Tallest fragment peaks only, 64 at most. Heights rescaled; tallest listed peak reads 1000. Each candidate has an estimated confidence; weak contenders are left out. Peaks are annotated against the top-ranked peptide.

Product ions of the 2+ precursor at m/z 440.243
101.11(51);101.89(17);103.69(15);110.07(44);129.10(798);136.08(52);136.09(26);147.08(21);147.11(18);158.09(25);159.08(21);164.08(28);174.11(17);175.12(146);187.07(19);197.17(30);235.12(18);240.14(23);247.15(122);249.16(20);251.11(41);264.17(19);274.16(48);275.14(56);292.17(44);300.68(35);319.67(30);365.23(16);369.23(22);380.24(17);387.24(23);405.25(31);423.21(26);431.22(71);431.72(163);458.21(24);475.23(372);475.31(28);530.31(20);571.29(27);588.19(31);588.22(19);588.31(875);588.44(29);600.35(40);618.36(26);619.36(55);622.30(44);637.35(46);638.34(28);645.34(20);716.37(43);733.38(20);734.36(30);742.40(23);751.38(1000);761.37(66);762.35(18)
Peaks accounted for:
y1 175.12
y4 475.23
y5 588.31
y6 751.38
b2 292.17
b3 405.25
y1-NH3 158.09
y4-NH3 458.21
y5-NH3 571.29
y6-NH3 734.36
b2-H2O 274.16
b2-NH3 275.14
b3-H2O 387.24
a1 101.11
a2 264.17
imm. Y 136.08
Proposed sequence: KYIGNER, probability 0.90
Modifications: none; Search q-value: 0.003; Protein: Acetyl-coenzyme A synthetase (acsA, A0A1M6ANU2); Measured neutral mass: 878.471 Da; Specificity: one end was not made by the enzyme

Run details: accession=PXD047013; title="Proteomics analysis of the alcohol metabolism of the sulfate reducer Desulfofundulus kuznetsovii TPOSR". The material is from Desulfofundulus sp. TPOSR. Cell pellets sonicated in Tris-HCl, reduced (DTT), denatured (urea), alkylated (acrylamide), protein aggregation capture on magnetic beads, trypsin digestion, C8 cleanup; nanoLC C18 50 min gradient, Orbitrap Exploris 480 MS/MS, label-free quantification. Conditions of this sample: strain: TPOSR (DSM 110707); genome: GCF_011393055.1; material: cells; treatment: methanol (20 mM) as electron donor; time: mid-exponential phase. Proteolysis was carried out with trypsin. Mass spectrometer: Orbitrap Exploris 480. Fragmentation method: HCD.